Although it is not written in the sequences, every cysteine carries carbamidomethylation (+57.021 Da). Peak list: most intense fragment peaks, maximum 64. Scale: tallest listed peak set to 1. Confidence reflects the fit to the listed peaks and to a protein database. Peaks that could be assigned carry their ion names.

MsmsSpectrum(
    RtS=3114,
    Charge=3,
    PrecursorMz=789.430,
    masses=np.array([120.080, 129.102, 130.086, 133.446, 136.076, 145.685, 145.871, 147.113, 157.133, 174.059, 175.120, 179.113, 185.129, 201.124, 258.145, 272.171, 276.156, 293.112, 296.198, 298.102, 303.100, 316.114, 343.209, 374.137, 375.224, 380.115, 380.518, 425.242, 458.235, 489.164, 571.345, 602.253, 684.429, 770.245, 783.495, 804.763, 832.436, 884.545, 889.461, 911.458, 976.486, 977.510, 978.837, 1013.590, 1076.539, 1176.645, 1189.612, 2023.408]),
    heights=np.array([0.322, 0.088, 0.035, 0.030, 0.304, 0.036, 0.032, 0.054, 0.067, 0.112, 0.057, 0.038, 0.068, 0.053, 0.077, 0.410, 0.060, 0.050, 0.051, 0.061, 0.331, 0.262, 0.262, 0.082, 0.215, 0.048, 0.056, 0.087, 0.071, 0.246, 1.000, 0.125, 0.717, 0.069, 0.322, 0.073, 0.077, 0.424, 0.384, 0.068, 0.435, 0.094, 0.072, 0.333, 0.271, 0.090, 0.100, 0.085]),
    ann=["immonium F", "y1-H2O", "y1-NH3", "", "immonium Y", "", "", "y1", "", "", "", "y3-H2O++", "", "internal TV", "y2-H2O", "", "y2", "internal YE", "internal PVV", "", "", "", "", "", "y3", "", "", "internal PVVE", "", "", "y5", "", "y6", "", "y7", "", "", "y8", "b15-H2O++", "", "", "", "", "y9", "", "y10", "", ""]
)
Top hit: (ac)-AFIRQNASFLYETVLPVVEK
How sure: 90%
Intensity explained: 56%
Backbone bonds with an ion: 9 of 19

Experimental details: The sample material stems from Homo sapiens. Digestion protease: trypsin. The experiment used HCD for fragmentation.